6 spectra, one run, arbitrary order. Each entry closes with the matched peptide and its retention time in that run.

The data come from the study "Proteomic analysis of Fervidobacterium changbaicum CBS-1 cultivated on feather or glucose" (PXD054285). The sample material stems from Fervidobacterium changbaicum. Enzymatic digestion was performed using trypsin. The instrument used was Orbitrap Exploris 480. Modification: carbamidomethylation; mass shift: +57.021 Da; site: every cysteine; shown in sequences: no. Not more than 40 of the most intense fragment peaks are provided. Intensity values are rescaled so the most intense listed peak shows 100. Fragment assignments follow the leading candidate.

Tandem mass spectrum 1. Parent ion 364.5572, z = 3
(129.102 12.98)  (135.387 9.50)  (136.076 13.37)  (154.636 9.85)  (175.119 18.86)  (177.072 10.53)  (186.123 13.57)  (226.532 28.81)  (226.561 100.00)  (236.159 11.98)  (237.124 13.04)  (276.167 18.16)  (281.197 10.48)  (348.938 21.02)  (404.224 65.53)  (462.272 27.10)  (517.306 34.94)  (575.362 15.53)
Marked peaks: y1 +R 175.119, y2 +T 276.167, y3 +Q 404.224, y4 +L 517.306, b2 +GK 186.123, b4 +LY 462.272, b5 +I 575.362, b3-H2O 281.197, Y immonium 136.076
Plausible peptides:
1. GKLYILQTR	very strong, 99%
tR = 38.5 min

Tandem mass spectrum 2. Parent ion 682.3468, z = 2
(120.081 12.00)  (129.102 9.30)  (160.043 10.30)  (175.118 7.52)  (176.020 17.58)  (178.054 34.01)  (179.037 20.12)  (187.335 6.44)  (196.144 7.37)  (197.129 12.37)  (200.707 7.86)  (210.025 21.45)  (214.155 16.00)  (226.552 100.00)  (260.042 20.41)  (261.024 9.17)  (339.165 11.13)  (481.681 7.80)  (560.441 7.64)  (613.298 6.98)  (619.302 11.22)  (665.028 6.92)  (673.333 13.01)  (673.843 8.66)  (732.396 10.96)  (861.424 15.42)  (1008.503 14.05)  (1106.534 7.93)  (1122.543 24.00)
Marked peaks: y1 +R 175.118, y5 619.302, y6 +I 732.396, y7 +E 861.424, y8 +F 1008.503, y9 +N 1122.543, b3-NH3 339.165, a2 214.155, prec-H2O²⁺ 673.333, prec-NH3²⁺ 673.843, F immonium 120.081
Plausible peptides:
1. QLNFEISVEER	very strong, 99%
tR = 67.2 min

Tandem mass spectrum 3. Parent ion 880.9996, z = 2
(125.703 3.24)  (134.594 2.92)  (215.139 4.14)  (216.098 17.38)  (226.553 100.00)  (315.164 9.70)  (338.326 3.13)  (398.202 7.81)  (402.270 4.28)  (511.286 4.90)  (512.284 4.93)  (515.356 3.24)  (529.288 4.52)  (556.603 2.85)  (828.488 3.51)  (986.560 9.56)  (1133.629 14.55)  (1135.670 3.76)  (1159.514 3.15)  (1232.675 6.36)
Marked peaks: y4 402.270, y5 +L 515.356, y8 +NQA 828.488, y10 +SA 986.560, y11 +F 1133.629, y12 +V 1232.675, b2 +TN 216.098, b3 +V 315.164, b5 +TL 529.288, b4-H2O 398.202, b5-H2O 511.286, internal TL 215.139
Plausible peptides:
1. TNVTLVFSANQALLAAK	very strong, 99%
tR = 84.7 min

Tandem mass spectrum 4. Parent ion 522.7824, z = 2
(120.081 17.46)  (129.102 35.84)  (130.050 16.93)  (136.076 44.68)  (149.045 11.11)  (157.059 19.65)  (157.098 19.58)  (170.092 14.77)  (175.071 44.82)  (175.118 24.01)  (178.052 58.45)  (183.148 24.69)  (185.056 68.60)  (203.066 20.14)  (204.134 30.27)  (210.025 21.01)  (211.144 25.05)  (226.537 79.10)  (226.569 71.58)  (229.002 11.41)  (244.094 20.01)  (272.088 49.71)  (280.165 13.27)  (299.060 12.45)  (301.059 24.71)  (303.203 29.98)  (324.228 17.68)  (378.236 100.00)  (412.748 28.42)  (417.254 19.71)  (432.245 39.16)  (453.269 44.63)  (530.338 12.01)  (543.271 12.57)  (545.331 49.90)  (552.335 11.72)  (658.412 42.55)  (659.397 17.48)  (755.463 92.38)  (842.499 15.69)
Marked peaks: y2 +GK 204.134, y3 +V 303.203, y4 +E 432.245, y5 +L 545.331, y6 +L 658.412, y7 +P 755.463, y7²⁺ 378.236, y8 +S 842.499, b2 +DS 203.066, y1-H2O 129.102, y8-H2O²⁺ 412.748, b2-H2O 185.056, b3-H2O 272.088, a2 175.071, internal VG 157.098, internal PL-CO 183.148, internal PL 211.144, internal PLL 324.228, internal PLLE 453.269, internal PLLEV 552.335
Plausible peptides:
1. DSSPLLEVGK	very strong, 99%
tR = 53.4 min

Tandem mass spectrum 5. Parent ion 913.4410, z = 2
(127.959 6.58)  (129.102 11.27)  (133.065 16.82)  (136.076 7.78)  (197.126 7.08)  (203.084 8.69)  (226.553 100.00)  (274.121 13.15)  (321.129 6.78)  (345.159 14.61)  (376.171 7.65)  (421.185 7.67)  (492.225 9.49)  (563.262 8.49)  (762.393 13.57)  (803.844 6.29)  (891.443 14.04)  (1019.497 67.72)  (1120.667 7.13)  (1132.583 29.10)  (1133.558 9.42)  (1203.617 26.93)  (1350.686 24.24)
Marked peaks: y7 762.393, y8 +E 891.443, y10 +GA 1019.497, y11 +L 1132.583, y12 +A 1203.617, y13 +F 1350.686, b2 +AM 203.084, b3 +A 274.121, b4 +A 345.159
Plausible peptides:
1. AMAAMFALGAEGIQMGTR	very strong, 99%
tR = 90.8 min

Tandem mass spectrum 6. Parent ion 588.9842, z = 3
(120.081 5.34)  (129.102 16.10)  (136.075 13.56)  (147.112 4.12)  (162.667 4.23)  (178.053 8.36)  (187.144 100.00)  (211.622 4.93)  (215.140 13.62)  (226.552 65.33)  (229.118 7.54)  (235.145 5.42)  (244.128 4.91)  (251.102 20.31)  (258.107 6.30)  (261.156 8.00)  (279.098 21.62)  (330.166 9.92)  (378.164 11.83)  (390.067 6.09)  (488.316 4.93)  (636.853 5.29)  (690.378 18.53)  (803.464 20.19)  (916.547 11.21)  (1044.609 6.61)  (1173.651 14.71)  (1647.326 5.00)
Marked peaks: y1 +K 147.112, y2 +N 261.156, y4 +KV 488.316, y6 +SD 690.378, y7 +I 803.464, y8 +I 916.547, y9 +Q 1044.609, y10 +E 1173.651, b2 +TL 215.140, b3 +D 330.166, y1-H2O 129.102, y2-NH3 244.128, a2 187.144, internal LD 229.118, internal DY-CO 251.102, internal EQ 258.107, internal DY 279.098, internal DYV 378.164, Y immonium 136.075
Plausible peptides:
1. TLDYVEQIISDKVNK	very strong, 99%
tR = 74.9 min